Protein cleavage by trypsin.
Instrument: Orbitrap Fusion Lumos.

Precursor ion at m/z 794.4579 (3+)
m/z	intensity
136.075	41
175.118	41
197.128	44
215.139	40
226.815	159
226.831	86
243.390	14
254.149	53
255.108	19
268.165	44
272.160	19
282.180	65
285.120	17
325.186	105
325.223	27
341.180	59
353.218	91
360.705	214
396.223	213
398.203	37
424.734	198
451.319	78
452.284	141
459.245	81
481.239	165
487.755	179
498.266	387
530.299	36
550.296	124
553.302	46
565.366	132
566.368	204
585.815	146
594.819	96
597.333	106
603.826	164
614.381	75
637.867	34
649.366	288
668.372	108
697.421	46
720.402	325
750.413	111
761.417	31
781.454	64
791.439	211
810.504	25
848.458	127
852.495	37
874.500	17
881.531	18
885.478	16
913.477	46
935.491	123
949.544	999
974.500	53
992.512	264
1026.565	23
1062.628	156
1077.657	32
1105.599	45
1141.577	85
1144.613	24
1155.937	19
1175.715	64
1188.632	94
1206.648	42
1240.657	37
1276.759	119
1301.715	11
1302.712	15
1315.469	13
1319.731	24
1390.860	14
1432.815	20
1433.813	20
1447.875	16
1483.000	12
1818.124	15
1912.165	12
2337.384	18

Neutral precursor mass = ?
Neutral mass: 2380.352 Da; formula: (m/z − 1.00728) × 3.

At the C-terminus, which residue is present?
Arginine, symbol R.

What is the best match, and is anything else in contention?
* (tmtpro)-NMVAAGSGITLLPALAVPPER (confidence 99%)

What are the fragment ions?
  175.118 y1
  498.266 y4
  597.333 y5
  668.372 y6
  781.454 y7
  852.495 y8
  949.544 y9
  1062.628 y10
  1175.715 y11
  1276.759 y12
  550.296 b2
  649.366 b3
  720.402 b4
  791.439 b5
  848.458 b6
  935.491 b7
  992.512 b8
  1105.599 b9
  1206.648 b10
  1319.731 b11
  1432.815 b12
  481.239 y4-NH3
  974.500 b8-H2O
  1188.632 b10-H2O
  1301.715 b11-H2O
  1302.712 b11-NH3
  197.128 int VP
  215.139 int IT
  254.149 int GIT-H2O
  268.165 int AVP
  272.160 int GIT
  282.180 int LPA
  353.218 int PALA
  452.284 int PALAV
  1433.813 b12 isotope